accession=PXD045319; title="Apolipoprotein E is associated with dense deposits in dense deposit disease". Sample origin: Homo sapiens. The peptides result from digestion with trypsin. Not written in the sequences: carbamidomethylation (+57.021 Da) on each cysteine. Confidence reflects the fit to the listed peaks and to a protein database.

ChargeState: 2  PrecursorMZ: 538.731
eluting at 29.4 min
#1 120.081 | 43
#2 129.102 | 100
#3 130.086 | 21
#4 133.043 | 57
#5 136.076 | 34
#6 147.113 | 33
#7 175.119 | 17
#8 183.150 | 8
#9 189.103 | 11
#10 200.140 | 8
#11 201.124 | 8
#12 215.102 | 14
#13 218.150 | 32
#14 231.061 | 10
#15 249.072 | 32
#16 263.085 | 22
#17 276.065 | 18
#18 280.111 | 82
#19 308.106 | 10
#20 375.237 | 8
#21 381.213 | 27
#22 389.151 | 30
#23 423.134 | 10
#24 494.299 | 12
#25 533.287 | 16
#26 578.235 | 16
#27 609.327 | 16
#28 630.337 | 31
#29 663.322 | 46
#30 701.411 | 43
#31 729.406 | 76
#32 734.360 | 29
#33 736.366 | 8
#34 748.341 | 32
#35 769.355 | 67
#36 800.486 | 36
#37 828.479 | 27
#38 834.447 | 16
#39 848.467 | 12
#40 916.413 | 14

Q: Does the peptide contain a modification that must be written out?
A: The answer is no.

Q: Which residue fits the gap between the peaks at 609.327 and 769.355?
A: A difference of 160.028 is observed; it matches cysteine (C) with carbamidomethylation, residue mass 160.031.

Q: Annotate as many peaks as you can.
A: 147.11 -> y1 +K, 218.15 -> y2 +A, 381.21 -> y3 +Y, 494.30 -> y4 +L, 609.33 -> y5 +D, 769.36 -> y6 +C, 308.11 -> b2 +CF, 129.10 -> y1-H2O, 130.09 -> y1-NH3, 200.14 -> y2-H2O, 201.12 -> y2-NH3, 133.04 -> a1, 280.11 -> a2, 276.07 -> int. CD, 389.15 -> int. CDL, 423.13 -> int. FCD, 120.08 -> imm. F, 136.08 -> imm. Y

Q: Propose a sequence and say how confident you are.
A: CFCDLYAK 99%

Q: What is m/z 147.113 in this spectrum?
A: The signal at m/z 147.113 is annotated y1: the last residue (K), charge 1+.

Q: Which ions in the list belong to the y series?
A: y1, y2, y3, y4, y5 and y6.